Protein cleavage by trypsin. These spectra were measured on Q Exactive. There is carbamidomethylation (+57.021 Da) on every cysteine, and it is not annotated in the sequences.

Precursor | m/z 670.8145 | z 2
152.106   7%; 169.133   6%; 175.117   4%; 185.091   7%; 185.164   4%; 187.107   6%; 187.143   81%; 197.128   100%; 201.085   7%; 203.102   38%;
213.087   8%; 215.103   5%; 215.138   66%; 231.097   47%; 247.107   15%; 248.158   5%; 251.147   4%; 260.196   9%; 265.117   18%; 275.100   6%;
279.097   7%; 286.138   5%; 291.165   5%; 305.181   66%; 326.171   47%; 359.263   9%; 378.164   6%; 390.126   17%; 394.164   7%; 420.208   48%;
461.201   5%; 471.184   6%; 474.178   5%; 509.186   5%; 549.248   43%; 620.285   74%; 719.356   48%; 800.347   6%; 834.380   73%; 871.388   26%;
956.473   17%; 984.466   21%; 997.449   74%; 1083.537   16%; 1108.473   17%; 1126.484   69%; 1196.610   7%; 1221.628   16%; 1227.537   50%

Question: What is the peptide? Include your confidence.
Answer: ITEYDVAEDGTK, very high

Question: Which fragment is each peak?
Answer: 187.107 internal-DV-CO; 187.143 a2; 197.128 b2-H2O; 201.085 internal-AE; 203.102 internal-TE-CO; 213.087 internal-TE-H2O; 215.103 internal-DV; 215.138 b2; 231.097 internal-TE; 248.158 y2; 279.097 internal-YD; 286.138 internal-DVA; 305.181 y3; 326.171 b3-H2O; 378.164 internal-YDV; 420.208 y4; 509.186 internal-TEYD; 549.248 y5; 620.285 y6; 719.356 y7; 834.380 y8; 997.449 y9; 1108.473 y10-H2O; 1126.484 y10; 1227.537 y11

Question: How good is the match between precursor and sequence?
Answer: The error is +0.1 ppm relative to the theoretical m/z of 670.8144.

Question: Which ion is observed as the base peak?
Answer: m/z: 197.128 | Ion: b2-H2O | Description: the first 2 residues (IT), charge 1+ after loss of water

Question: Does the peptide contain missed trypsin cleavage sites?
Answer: Missed sites: 0.